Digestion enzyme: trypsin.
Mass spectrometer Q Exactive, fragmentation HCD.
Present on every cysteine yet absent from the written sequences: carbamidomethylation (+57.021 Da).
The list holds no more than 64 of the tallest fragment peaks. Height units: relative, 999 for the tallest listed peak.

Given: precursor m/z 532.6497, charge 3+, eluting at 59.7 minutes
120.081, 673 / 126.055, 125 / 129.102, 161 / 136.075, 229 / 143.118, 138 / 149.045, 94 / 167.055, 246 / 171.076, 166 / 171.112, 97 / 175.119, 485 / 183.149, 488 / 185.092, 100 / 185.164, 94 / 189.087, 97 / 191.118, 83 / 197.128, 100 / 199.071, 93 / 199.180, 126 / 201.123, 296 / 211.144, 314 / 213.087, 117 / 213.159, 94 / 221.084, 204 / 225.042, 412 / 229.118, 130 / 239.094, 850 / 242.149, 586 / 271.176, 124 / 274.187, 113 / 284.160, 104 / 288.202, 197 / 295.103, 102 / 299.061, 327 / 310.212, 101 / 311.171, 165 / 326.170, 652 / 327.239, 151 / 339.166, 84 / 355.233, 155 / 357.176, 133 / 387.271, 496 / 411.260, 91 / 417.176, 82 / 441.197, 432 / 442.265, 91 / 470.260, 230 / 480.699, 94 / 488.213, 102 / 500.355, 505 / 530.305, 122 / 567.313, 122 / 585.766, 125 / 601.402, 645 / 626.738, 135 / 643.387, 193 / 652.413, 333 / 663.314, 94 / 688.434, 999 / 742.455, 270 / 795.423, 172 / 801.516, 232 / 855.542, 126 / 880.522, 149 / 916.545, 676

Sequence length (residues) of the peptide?
15 amino acid residues.

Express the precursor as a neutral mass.
1594.927 Da = 3 × (m/z − 1.00728).

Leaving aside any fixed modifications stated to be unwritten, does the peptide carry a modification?
No reportable modification.

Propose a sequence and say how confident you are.
AGLIDPISISELVLR, very high

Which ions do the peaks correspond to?
175.119 (y1), 242.149 (b3), 271.176 (y2-NH3), 288.202 (y2), 326.170 (IDP internal), 327.239 (a4), 355.233 (b4), 387.271 (y3), 411.260 (PISI internal), 442.265 (a5), 470.260 (b5), 500.355 (y4), 567.313 (b6), 916.545 (y8)

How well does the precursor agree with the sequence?
The mass error is -1.3 ppm, as the calculated m/z is 532.6504.

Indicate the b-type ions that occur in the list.
b3, b4, b5 and b6.